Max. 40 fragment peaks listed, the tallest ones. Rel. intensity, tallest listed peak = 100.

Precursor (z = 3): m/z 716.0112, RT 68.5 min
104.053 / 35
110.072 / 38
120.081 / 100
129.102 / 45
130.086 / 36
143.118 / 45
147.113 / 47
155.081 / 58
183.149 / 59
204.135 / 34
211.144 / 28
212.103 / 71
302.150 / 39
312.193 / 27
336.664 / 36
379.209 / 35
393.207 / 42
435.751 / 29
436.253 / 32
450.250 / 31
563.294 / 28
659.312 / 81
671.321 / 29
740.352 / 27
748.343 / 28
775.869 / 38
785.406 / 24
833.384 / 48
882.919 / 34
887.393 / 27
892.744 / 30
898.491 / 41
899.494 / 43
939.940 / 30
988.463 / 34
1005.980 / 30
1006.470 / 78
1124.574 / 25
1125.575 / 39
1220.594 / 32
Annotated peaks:
ion	m/z
y1-H2O	129.102
y1-NH3	130.086
a2	143.118
y1	147.113
y2	204.135
y6-H2O	659.312
y14++	740.352
y15++	775.869
y16++	833.384
y17++	882.919
y18++	939.940
y19++	988.463
Hits: {"AVPNVDAGSIISDTERSDDGK": "probable"}
PTMs: none
Error: -3.2 ppm
Cleavages seen: 8 of 20
Residues the ladder does not order: A1-V2, G8-D19

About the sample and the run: The analysed material came from Mus musculus. Recorded for this sample: strain: C57BL/10J; extract: SDS lysate, MED FASP LysC and trypsin digest. Protein digestion was performed with trypsin. Mass spectrometer: Q Exactive HF. Fragmentation method: HCD.